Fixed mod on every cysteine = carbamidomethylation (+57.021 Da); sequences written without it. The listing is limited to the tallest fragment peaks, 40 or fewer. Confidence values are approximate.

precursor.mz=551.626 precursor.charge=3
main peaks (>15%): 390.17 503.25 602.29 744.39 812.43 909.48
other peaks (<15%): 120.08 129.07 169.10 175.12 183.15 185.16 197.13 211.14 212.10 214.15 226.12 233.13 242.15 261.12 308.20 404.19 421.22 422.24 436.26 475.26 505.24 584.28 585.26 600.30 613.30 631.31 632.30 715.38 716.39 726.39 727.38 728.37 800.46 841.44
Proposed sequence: QIPYELPPLPTNDR, probability 0.99
PTMs: none | Cleavages seen: 9 of 13 | Order not shown by the fragments: Q1-I2, P3-E5, N12-D13
Assignments: {"y1": 175.12, "internal-IP-CO": 183.15, "internal-IP": 211.14, "a2": 214.15, "internal-PY-CO": 233.13, "b2": 242.15, "internal-PY": 261.12, "internal-LPP": 308.20, "internal-PYE": 390.17, "y3": 404.19, "internal-IPYE": 503.25, "y4": 505.24, "y5-H2O": 584.28, "y5-NH3": 585.26, "internal-PYELP": 600.30, "y5": 602.29, "b5-H2O": 613.30, "b5": 631.31, "y6": 715.38, "b6-H2O": 726.39, "b6": 744.39, "y7": 812.43, "b7": 841.44, "y8": 909.48}

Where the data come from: Species listed for the study: Spodoptera frugiperda and Trichoplusia ni. The sample: strain: High Five; material: cells; extract: tryptic peptides, high pH reversed-phase prefractionated; method: MaxQuant Andromeda peak list, HCD FTMS. Cleaved with trypsin. The peak lists were processed by MaxQuant, which moves fragments of known charge to their 1+ m/z.